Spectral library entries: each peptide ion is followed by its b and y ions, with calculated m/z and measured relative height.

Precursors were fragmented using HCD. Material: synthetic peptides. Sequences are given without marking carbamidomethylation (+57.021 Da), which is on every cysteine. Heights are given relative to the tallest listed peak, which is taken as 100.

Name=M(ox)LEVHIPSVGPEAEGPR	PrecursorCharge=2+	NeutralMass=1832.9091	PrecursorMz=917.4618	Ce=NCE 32
Product m/z & rel_int & assignment \\
1095.543 & 100 & y11+ \\
626.297 & 28 & b5+ \\
739.381 & 16 & b6+ \\
1208.627 & 11 & y12+ \\
390.169 & 10 & b3+ \\
261.127 & 9 & b2+ \\
1345.686 & 9 & y13+ \\
329.193 & 8 & y3+ \\
812.390 & 7 & y8+ \\
489.238 & 6 & b4+ \\
529.273 & 4 & y5+ \\
998.490 & 3 & y10+ \\
175.119 & 2 & y1+ \\
911.458 & 2 & y9+ \\
1444.754 & 2 & y14+ \\
755.368 & 1 & y7+ \\

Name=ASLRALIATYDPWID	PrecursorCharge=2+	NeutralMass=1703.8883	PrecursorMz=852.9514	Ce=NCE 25
Product m/z & rel_int & assignment \\
1175.642 & 100 & b11+ \\
530.261 & 50 & y4+ \\
636.851 & 48 & b12++ \\
725.467 & 37 & b7+ \\
729.891 & 35 & b13++ \\
1060.615 & 33 & b10+ \\
1458.774 & 22 & b13+ \\
247.129 & 21 & y2+ \\
786.433 & 21 & b14++ \\
796.504 & 20 & b8+ \\
645.288 & 15 & y5+ \\
897.552 & 14 & b9+ \\
612.383 & 10 & b6+ \\
588.325 & 9 & b11++ \\
980.436 & 6 & y8+ \\
1272.695 & 6 & b12+ \\
433.208 & 4 & y3+ \\
909.399 & 4 & y7+ \\

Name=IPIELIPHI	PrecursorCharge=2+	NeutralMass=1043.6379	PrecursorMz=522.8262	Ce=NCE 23
Product m/z & rel_int & assignment \\
466.284 & 100 & y8++ \\
457.279 & 21 & b8++ \\
366.214 & 17 & y3+ \\
721.424 & 13 & y6+ \\
834.508 & 13 & y7+ \\
211.144 & 12 & b2+ \\
931.561 & 7 & y8+ \\
592.382 & 6 & y5+ \\
479.298 & 5 & y4+ \\
566.355 & 5 & b5+ \\
679.439 & 5 & b6+ \\
453.271 & 4 & b4+ \\
324.228 & 3 & b3+ \\
417.758 & 3 & y7++ \\
269.161 & 2 & y2+ \\
776.492 & 2 & b7+ \\
132.102 & 1 & y1+ \\

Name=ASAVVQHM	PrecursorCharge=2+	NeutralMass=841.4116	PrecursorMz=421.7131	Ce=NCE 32
Product m/z & rel_int & assignment \\
287.117 & 100 & y2+ \\
514.244 & 36 & y4+ \\
159.076 & 27 & b2+ \\
613.313 & 22 & y5+ \\
415.176 & 17 & y3+ \\
684.350 & 14 & y6+ \\
230.114 & 6 & b3+ \\
771.382 & 5 & y7+ \\
150.058 & 2 & y1+ \\
307.160 & 2 & y5++ \\
329.182 & 2 & b4+ \\
347.188 & 2 & b7++ \\

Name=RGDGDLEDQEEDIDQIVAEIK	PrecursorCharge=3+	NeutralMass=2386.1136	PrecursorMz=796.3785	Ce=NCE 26
Product m/z & rel_int & assignment \\
743.332 & 100 & b7+ \\
858.359 & 90 & b8+ \\
460.277 & 76 & y4+ \\
559.345 & 67 & y5+ \\
986.417 & 67 & b9+ \\
1143.626 & 62 & y10+ \\
680.268 & 57 & b12++ \\
1359.530 & 57 & b12+ \\
614.289 & 50 & b6+ \\
260.197 & 45 & y2+ \\
147.113 & 40 & y1+ \\
558.234 & 40 & b10++ \\
672.429 & 38 & y6+ \\
1028.599 & 38 & y9+ \\
1115.460 & 38 & b10+ \\
1272.668 & 36 & y11+ \\
501.205 & 31 & b5+ \\
800.488 & 31 & y7+ \\
914.895 & 29 & b16++ \\
389.239 & 24 & y3+ \\
429.683 & 17 & b8++ \\
794.324 & 17 & b14++ \\
1244.503 & 17 & b11+ \\
1401.711 & 17 & y12+ \\
736.810 & 14 & b13++ \\
493.712 & 12 & b9++ \\
1472.614 & 12 & b13+ \\
622.755 & 10 & b11++ \\
964.429 & 10 & b17++ \\
372.170 & 7 & b7++ \\
999.948 & 7 & b18++ \\
1587.641 & 7 & b14+ \\
329.157 & 5 & b3+ \\
400.747 & 5 & y7++ \\
765.388 & 5 & y13++ \\

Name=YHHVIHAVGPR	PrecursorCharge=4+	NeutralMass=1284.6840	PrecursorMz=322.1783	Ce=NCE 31
Product m/z & rel_int & assignment \\
329.193 & 100 & y3+ \\
175.119 & 44 & y1+ \\
428.262 & 37 & y4+ \\
499.299 & 32 & y5+ \\
394.204 & 26 & b6++ \\
272.172 & 21 & y2+ \\
650.341 & 20 & b5+ \\
301.130 & 18 & b2+ \\
438.188 & 17 & b3+ \\
318.682 & 16 & y6++ \\
537.257 & 13 & b4+ \\
636.358 & 10 & y6+ \\
374.881 & 7 & y10+++ \\
749.442 & 7 & y7+ \\
375.224 & 6 & y7++ \\
136.589 & 5 & y2++ \\
263.138 & 5 & b6+++ \\
493.288 & 3 & y9++ \\
165.100 & 2 & y3++ \\
371.198 & 2 & b10+++ \\

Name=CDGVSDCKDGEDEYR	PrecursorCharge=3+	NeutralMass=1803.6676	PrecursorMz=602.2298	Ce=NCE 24
Product m/z & rel_int & assignment \\
687.267 & 100 & y11++ \\
765.312 & 70 & y13++ \\
586.238 & 42 & y9++ \\
276.065 & 22 & b2+ \\
333.086 & 19 & b3+ \\
822.826 & 18 & y14++ \\
432.155 & 12 & b4+ \\
643.751 & 12 & y10++ \\
736.802 & 11 & y12++ \\
883.343 & 11 & y7+ \\
338.182 & 8 & y2+ \\
582.252 & 7 & y4+ \\
768.316 & 7 & y6+ \\
634.214 & 6 & b6+ \\
467.225 & 5 & y3+ \\
519.187 & 5 & b5+ \\
506.223 & 3 & y8++ \\
175.119 & 2 & y1+ \\
612.219 & 2 & b11++ \\
669.732 & 2 & b12++ \\
711.294 & 2 & y5+ \\
734.254 & 1 & b13++ \\
794.244 & 1 & b7+ \\
1011.438 & 1 & y8+ \\

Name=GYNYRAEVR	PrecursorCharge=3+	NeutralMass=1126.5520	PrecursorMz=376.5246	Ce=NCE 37
Product m/z & rel_int & assignment \\
274.187 & 100 & y2+ \\
175.119 & 71 & y1+ \\
474.267 & 55 & y4+ \\
454.241 & 54 & y7++ \\
397.219 & 23 & y6++ \\
403.230 & 13 & y3+ \\
315.688 & 6 & y5++ \\
221.092 & 5 & b2+ \\
535.773 & 3 & y8++ \\

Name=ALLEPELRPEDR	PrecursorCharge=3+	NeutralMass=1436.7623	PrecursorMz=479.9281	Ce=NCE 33
Product m/z & rel_int & assignment \\
627.328 & 100 & y10++ \\
506.265 & 85 & y8++ \\
570.786 & 27 & y9++ \\
185.128 & 19 & b2+ \\
393.217 & 19 & y6++ \\
175.119 & 16 & y1+ \\
290.146 & 13 & y2+ \\
516.241 & 7 & y4+ \\
683.870 & 4 & y11++ \\
298.213 & 3 & b3+ \\
457.738 & 2 & y7++ \\

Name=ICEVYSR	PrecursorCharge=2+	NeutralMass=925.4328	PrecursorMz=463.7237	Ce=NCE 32
Product m/z & rel_int & assignment \\
813.356 & 100 & y6+ \\
653.325 & 93 & y5+ \\
524.283 & 40 & y4+ \\
425.214 & 23 & y3+ \\
274.122 & 14 & b2+ \\
175.119 & 9 & y1+ \\
407.182 & 8 & y6++ \\
262.151 & 7 & y2+ \\
403.165 & 5 & b3+ \\